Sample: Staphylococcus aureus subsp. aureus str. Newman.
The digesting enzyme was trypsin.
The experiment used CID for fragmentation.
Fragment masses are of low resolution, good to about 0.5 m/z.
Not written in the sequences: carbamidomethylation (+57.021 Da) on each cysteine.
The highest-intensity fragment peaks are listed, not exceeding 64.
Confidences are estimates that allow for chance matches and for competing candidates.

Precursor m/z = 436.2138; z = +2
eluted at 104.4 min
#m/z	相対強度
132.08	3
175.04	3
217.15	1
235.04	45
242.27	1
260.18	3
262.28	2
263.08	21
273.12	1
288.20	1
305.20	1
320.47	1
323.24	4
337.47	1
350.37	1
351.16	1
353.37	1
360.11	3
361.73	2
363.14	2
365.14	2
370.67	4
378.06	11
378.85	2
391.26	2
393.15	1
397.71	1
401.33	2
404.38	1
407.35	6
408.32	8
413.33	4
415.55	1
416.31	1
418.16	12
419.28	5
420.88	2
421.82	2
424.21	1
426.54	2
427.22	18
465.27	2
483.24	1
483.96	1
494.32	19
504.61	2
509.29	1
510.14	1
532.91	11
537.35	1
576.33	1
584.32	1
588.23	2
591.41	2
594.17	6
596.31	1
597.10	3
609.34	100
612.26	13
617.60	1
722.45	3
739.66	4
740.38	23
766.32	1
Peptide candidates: {"DFDSFKI": "confident"}
Mods: none | Chemical formula: C41H58N8O13 | Monoisotopic mass: 870.4123 Da | Cleavages seen: 5 of 6 | Source protein: Ribonuclease Z (rnz, A6QH51) | Residues: 300-306 | Taxon: Staphylococcus aureus | Measured neutral mass: 870.413 Da | Order not fixed by the main ion series: D1-F2
Peak identities: [(132.08, "y1"), (235.04, "a2"), (260.18, "y2"), (263.08, "b2"), (360.11, "b3-H2O"), (378.06, "b3"), (407.35, "y3"), (427.22, "precursor-H2O++"), (465.27, "b4"), (494.32, "y4"), (591.41, "y5-H2O"), (594.17, "b5-H2O"), (609.34, "y5"), (612.26, "b5"), (722.45, "b6-H2O"), (740.38, "b6")]